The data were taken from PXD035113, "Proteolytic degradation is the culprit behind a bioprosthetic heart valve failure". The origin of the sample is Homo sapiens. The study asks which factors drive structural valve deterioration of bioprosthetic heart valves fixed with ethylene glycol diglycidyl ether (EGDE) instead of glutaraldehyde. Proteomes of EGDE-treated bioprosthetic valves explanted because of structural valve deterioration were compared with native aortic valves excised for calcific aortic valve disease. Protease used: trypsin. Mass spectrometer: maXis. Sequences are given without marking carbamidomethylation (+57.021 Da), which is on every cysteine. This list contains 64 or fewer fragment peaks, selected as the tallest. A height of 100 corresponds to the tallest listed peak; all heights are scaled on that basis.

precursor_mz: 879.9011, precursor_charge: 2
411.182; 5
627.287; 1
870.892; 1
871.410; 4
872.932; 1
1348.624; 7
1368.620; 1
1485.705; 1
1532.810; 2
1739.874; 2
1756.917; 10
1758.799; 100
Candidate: CIHPCIITEENMNK
Match probability: 0.60
Observed mass: 1757.788 Da
Peak annotations: 411.182: b3 | 627.287: b10^2 | 870.892: precursor-H2O^2 | 1348.624: y11 | 1485.705: y12 | 1758.799: precursor